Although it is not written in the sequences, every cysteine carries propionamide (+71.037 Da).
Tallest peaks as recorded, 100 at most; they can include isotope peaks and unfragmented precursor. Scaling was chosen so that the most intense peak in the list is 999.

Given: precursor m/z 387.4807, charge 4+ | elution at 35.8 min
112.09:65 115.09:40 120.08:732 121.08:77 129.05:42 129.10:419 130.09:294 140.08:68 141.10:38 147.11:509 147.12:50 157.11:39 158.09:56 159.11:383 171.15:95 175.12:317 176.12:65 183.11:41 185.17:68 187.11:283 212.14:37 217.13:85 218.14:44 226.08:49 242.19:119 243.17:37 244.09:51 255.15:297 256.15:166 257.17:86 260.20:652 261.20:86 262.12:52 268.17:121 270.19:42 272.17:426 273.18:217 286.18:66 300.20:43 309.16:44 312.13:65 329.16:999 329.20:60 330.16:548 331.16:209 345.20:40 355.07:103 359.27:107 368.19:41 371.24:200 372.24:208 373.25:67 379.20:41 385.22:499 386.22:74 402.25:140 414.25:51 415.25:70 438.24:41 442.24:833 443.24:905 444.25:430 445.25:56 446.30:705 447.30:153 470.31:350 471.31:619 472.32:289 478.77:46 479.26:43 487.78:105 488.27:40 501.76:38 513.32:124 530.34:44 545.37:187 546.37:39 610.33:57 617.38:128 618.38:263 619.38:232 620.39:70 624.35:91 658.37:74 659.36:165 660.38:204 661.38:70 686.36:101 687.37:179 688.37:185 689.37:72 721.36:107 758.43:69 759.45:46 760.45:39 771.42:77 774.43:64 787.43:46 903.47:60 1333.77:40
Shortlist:
  RLDKFNEVVSVLK	99%
Mods: none
Molecular formula: C70H119N19O20
Backbone bonds with an ion: 11 of 12
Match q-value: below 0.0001
From protein: Unconventional myosin-VI (MYO6, Q9UM54)
Position in protein: 849-861
Taxon: Homo sapiens
Residues whose order the peaks leave open: R1-L2
Fragment ions: 112.09: immonium R-NH3, 120.08: immonium F, 121.08: immonium F isotope, 129.10: y1-H2O, 130.09: y1-NH3, 147.11: y1, 242.19: y2-H2O, 243.17: y2-NH3, 260.20: y2, 261.20: y2 isotope, 268.17: internal-VVS-H2O, 270.19: b2, 286.18: internal-VVS, 300.20: internal-SVL, 359.27: y3, 368.19: b3-NH3, 379.20: b6-NH3 2+, 385.22: b3, 386.22: b3 isotope, 446.30: y4, 447.30: y4 isotope, 513.32: b4, 545.37: y5, 546.37: y5 isotope, 660.38: b5, 661.38: b5 isotope, 774.43: b6, 903.47: b7

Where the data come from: The sample comes from Homo sapiens. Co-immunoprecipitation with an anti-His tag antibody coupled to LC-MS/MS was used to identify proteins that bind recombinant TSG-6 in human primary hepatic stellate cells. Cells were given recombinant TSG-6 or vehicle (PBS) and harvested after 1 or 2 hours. Conditions of this sample: material: primary hepatic stellate cells; treatment: recombinant His-tagged TSG-6; time: 2 h; extract: anti-His tag co-immunoprecipitation. Peptides were produced with trypsin as the protease. The spectra come from Orbitrap Fusion, and fragmentation was by HCD.